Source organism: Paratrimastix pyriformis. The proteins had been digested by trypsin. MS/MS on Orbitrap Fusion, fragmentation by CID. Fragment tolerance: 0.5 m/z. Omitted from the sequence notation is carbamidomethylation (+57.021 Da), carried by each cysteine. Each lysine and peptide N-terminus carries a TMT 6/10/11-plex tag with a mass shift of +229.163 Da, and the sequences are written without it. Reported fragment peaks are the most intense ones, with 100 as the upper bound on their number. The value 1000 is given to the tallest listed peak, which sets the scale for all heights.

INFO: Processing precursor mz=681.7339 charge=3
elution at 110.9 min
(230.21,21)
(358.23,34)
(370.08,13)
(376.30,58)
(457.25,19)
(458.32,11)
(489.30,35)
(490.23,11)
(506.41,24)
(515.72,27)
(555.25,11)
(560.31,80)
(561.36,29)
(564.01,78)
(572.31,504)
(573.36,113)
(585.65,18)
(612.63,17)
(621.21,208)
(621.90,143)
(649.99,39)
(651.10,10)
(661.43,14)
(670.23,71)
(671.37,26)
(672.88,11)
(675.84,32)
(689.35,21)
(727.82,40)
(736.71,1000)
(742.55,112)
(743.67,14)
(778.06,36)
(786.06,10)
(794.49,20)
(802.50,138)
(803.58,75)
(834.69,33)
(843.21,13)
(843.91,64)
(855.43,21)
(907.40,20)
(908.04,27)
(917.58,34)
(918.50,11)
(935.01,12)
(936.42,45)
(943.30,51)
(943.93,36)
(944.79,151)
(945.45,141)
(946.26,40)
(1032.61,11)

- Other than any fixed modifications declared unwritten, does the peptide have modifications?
  No, none to report.

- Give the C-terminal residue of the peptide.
  Residue: lysine (K).

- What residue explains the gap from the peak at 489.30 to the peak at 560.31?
  Measured gap 71.01 versus residue mass 71.04: a match to alanine (A).

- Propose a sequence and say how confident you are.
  {"QVDIGIRDDLEALK": "99%"}

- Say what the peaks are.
  - y1, 376.30
- y2, 489.30
- y3, 560.31
- y4, 689.35
- y5, 802.50
- y6, 917.58
- y7, 1032.61
- y11++, 736.71
- b3, 572.31
- b6, 855.43
- b7++, 506.41
- b8++, 564.01
- b9++, 621.21
- b12++, 778.06
- b11++ or b5, 742.55
- y2 isotope, 490.23
- y3 isotope, 561.36
- b3 isotope, 573.36
- y5 isotope, 803.58
- y6 isotope, 918.50

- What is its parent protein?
  40S ribosomal protein S18 (PAPYR_10026, A0ABQ8U6V7), residues 158 to 171.